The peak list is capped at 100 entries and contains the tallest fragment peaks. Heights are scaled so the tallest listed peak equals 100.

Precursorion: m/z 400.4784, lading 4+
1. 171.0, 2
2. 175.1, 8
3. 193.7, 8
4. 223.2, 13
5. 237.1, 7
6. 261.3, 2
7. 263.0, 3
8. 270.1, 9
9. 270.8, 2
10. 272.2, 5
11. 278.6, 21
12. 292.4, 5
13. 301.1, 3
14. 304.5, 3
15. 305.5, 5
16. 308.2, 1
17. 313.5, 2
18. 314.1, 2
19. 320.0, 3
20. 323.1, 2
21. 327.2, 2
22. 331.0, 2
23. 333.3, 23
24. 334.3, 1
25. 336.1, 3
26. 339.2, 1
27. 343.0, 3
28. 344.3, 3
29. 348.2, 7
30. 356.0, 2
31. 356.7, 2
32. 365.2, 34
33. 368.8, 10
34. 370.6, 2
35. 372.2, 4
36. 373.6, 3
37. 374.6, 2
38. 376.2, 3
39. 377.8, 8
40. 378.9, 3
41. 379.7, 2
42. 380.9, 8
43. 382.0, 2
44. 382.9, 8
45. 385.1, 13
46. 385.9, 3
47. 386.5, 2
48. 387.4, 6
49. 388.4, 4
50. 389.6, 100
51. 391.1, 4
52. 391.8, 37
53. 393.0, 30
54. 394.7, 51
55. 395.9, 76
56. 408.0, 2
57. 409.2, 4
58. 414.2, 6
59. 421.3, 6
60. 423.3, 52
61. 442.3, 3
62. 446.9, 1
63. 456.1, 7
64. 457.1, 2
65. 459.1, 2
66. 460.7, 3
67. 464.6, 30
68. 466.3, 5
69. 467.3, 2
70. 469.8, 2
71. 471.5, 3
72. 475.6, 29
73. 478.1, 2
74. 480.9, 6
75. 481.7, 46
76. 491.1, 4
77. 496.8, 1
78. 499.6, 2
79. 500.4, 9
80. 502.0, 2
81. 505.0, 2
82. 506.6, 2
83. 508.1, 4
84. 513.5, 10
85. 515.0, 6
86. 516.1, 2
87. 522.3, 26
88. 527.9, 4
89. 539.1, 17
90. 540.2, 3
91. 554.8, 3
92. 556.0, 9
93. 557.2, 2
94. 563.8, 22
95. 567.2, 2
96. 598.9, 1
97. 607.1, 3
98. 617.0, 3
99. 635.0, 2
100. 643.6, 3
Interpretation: [+229.1629]-RSPTSSPTPQRR
Certainty: 99%
Modified residues: a TMT 6/10/11-plex tag on the N-terminus; Elemental formula: C63[13C]4H116N23[15N]O21; Calculated monoisotopic mass: 1597.8851 Da; Error: -0.4 ppm; Protein's organism: Mus musculus; Measured neutral mass: 1597.884 Da; Order not fixed by the main ion series: P3-T4, P7-T8, P9-R11
Peak assignments:
m/z 175.1: y1
m/z 278.6: y4 2+
m/z 377.8: y6 2+
m/z 464.6: y8 2+
m/z 563.8: y10 2+
m/z 193.7: b1 2+
m/z 423.3: b6 2+
m/z 522.3: b8 2+
m/z 513.5: b8-H2O 2+
m/z 395.9: precursor-H2O 4+

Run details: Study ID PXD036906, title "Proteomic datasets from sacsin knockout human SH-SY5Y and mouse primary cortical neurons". Organism: Mus musculus. The proteins underwent trypsin digestion. The data were collected using CID fragmentation. The fragment scans are low resolution (about ±0.5 m/z).